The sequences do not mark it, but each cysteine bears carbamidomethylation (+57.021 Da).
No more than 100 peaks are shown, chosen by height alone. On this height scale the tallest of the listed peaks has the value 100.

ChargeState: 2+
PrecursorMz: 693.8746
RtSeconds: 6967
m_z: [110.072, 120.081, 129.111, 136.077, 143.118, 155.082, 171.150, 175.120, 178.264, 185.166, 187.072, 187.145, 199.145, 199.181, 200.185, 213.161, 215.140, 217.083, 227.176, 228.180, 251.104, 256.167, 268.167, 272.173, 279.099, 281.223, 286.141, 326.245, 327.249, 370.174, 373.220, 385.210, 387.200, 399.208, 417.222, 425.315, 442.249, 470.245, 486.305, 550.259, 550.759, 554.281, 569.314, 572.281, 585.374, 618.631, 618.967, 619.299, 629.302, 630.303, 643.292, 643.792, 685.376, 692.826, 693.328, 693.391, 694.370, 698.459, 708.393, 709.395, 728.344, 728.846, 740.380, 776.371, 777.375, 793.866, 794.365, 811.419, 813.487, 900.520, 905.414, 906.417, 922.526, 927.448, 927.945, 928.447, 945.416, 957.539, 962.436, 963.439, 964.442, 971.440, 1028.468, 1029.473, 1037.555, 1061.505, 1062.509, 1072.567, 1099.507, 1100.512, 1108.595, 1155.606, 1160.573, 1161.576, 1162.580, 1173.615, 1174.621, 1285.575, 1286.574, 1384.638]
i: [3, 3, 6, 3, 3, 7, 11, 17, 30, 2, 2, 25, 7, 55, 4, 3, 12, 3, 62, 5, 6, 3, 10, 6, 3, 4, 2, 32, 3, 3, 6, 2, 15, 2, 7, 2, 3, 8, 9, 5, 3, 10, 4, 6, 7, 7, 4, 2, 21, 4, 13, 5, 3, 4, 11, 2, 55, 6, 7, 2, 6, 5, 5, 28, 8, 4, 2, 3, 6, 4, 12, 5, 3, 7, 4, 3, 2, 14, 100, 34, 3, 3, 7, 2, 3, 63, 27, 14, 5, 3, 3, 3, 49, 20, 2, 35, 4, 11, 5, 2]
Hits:
1) LIVVGEFGGQPDR, 99%
Modified residues: none
Elemental formula: C62H99N17O19
Monoisotopic mass: 1385.7303 Da
Share of listed intensity explained: 57%
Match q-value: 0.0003
Source protein: DUF3037 domain-containing protein (RHE_CH00502, Q2KCW4)
Organism: Rhizobium etli
Neutral mass: 1385.735 Da
Residues the ladder does not order: G9-Q10, P11-D12
Peak assignments: y1+ (175.120) | y3+ (387.200) | y5+ (572.281) | y6+ (629.302) | y7+ (776.371) | y8+ (905.414) | y9+ (962.436) | y10+ (1061.505) | y11+ (1160.573) | b2+ (227.176) | b3+ (326.245) | b4+ (425.315) | y3-NH3+ (370.174) | y9-NH3+ (945.416) | a2+ (199.181) | VV-CO internal (171.150) | IV-CO internal (185.166) | GE internal (187.072) | VV internal (199.145) | IV internal (213.161) | VVG internal (256.167) | VGE internal (286.141) | VVGE internal (385.210) | immonium F (120.081) | a2+ 13C (200.185) | b2+ 13C (228.180) | b3+ 13C (327.249) | y6+ 13C (630.303) | y7+ 13C (777.375) | y8+ 13C (906.417) | y9+ 13C (963.439) | y9+ 13C2 (964.442) | y10+ 13C (1062.509) | y11+ 13C (1161.576) | y11+ 13C2 (1162.580)
Probably mixed in: TLTDGSDLVLTPR [z=2] - b2+ (215.140) | y2+ (272.173) | y3+ (373.220) | y4+ (486.305) | y5+ (585.374) | y6+ (698.459) | y7+ (813.487) | y8+ (900.520) | y9+ (957.539) | y10+ (1072.567) | y11+ (1173.615)

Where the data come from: In terms of species, the sample is from Rhizobium etli CFN 42. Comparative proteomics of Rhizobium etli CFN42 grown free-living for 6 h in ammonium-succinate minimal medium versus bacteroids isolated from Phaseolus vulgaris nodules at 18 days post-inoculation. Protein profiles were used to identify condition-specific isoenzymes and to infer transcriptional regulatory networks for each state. Recorded for this sample: strain: CFN42; material: bacteroids from root nodules; setting: symbiosis with Phaseolus vulgaris; time: 18 days post-inoculation. Enzyme: trypsin. Fragment spectra were generated by HCD and measured on LTQ.